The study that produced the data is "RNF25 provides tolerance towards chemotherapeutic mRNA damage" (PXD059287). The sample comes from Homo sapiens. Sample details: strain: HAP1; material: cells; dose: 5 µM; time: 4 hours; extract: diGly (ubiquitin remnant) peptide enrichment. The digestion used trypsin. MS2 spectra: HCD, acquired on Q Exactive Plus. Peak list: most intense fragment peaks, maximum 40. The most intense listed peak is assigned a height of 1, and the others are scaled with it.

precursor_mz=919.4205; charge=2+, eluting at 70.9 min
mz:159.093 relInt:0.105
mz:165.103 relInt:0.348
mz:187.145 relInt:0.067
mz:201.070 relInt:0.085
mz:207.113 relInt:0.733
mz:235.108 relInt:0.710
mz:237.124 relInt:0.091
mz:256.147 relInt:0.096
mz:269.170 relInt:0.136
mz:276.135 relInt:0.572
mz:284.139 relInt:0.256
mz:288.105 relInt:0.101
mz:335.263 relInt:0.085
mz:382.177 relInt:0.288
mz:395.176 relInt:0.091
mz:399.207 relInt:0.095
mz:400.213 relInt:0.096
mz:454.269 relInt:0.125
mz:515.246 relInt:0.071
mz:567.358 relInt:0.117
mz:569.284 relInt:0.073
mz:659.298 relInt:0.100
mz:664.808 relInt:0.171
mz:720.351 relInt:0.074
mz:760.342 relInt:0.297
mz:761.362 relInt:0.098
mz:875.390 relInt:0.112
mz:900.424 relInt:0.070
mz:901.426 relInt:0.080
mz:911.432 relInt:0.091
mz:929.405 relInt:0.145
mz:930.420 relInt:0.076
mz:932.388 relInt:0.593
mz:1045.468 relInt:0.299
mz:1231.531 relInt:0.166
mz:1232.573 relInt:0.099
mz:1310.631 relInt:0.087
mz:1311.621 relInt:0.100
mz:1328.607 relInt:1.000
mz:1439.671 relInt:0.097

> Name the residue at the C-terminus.
Lysine, K.

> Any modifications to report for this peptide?
Yes; a heavy SILAC label on K16.

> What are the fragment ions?
y2 at 269.17, y3 at 400.21, y4 at 515.25, y6 at 659.30, y7 at 760.34, y9 at 932.39, y10 at 1045.47, y12 at 1328.61, y12^2 at 664.81, b2 at 235.11, b3 at 382.18, a2 at 207.11, int(PW-CO) at 256.15, int(FQ) at 276.14, int(PW) at 284.14, imm(W) at 159.09

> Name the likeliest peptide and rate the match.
{"SFFQPWLGDTGSDMNK(+8.01)": 0.99}

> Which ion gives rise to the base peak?
What appears at m/z 1328.607 is y12, namely the last 12 residues (PWLGDTGSDMNK), charge 1+.

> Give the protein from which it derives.
Centrosomal protein of 78 kDa (CEP78, Q5JTW2), residues 75 to 90.

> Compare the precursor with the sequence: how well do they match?
Error in ppm: +1.7 (calculated m/z 919.4189).

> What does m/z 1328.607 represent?
The peak at m/z 1328.607 is the ion y12, which here means the last 12 residues (PWLGDTGSDMNK), charge 1+.